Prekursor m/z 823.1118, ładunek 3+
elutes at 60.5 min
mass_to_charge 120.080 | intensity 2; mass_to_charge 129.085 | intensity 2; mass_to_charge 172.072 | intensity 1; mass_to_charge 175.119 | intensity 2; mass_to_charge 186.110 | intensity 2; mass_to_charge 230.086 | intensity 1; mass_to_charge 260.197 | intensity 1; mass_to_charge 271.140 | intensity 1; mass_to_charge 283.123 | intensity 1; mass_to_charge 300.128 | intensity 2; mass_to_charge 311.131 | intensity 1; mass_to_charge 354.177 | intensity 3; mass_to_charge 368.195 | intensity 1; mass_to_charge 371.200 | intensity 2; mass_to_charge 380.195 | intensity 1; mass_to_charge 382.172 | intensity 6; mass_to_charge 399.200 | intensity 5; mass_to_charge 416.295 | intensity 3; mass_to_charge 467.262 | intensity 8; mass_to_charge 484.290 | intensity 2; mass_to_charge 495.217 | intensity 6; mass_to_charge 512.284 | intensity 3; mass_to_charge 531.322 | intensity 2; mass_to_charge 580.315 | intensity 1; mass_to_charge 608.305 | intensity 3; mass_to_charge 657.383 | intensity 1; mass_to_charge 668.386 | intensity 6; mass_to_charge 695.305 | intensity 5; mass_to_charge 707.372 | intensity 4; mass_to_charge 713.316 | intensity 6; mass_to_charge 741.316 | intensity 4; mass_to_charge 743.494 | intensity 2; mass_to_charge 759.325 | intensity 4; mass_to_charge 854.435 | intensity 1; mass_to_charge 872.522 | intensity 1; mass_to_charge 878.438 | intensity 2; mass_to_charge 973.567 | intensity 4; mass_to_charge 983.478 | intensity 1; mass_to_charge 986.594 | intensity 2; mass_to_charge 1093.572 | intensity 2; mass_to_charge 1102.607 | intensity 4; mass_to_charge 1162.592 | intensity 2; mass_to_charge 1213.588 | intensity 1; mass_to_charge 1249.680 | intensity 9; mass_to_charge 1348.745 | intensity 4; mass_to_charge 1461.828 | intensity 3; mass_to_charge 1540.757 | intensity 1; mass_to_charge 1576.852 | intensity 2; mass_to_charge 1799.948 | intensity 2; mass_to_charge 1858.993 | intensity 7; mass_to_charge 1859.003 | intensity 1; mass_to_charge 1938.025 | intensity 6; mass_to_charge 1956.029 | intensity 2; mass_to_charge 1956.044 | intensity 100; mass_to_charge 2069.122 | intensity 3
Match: GAGNVIPPNADLVFETELVDIKR
Posterior probability: 99%
Mods: none
Formula: C110H179N29O35
Calculated monoisotopic mass: 2466.3118 Da
Cleavages seen: 14 of 22
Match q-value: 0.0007
Observed mass: 2466.314 Da
Assignments: 175.119: y1+; 416.295: y3+; 531.322: y4+; 872.522: y7+; 973.567: y8+; 1102.607: y9+; 1249.680: y10+; 1348.745: y11+; 1461.828: y12+; 1576.852: y13+; 1858.993: y16+; 1956.044: y17+; 2069.122: y18+; 300.128: b4+; 399.200: b5+; 512.284: b6+; 1938.025: y17-H2O+; 382.172: b5-NH3+; 484.290: a6+; 172.072: internal-GN; 271.140: internal-GNV; 380.195: internal-PPNA; 495.217: internal-PPNAD; 608.305: internal-PPNADL; 120.080: imm F

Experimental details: Digested with trypsin.